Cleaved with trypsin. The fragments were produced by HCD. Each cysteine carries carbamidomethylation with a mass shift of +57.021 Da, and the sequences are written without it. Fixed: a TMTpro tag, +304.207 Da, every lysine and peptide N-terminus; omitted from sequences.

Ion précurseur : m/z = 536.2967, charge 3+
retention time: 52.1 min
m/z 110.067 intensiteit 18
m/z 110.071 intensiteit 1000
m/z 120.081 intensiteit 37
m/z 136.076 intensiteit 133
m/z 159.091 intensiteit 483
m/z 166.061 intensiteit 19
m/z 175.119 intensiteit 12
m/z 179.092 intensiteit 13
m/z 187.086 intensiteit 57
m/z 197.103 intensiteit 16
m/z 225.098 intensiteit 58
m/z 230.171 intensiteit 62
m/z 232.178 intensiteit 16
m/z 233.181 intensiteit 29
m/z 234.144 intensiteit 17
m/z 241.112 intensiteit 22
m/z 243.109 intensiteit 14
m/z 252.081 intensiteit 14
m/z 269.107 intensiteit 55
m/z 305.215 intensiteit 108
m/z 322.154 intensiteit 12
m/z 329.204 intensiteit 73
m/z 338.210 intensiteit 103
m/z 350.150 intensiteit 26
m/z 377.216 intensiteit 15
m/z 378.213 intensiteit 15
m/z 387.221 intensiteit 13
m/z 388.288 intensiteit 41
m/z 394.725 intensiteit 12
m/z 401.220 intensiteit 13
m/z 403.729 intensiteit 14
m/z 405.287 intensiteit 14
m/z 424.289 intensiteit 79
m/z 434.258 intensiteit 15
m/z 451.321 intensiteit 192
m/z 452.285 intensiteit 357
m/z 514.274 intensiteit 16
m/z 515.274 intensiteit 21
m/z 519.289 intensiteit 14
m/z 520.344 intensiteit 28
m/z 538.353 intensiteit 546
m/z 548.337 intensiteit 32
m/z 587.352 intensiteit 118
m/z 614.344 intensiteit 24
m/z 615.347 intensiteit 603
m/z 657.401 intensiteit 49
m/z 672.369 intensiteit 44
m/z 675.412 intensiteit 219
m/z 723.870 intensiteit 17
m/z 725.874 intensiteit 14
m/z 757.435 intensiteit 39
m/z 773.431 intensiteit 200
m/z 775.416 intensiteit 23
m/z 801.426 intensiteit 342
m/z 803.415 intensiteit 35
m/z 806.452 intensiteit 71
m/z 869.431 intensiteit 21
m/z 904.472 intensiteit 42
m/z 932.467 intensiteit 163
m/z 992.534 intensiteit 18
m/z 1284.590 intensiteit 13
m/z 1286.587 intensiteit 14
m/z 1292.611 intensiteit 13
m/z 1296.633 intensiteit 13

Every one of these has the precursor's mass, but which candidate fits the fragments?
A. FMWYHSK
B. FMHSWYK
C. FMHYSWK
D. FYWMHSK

D

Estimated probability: 0.99
Marked peaks:
y1: 451.321
y2: 538.353
y3: 675.412
y3^2+: 338.210
y4: 806.452
y4^2+: 403.729
y5: 992.534
b1: 452.285
b2: 615.347
b3: 801.426
b4: 932.467
y2-H2O: 520.344
y3-H2O: 657.401
y3-H2O^2+: 329.204
y4-H2O^2+: 394.725
a1: 424.289
a2: 587.352
a3: 773.431
a4: 904.472
internal-HS-CO: 197.103
internal-HS: 225.098
internal-MH-CO: 241.112
internal-MH: 269.107
internal-YW-CO: 322.154
internal-YW: 350.150
imm(H): 110.071
imm(F): 120.081
imm(Y): 136.076
imm(W): 159.091
whole tag: 305.215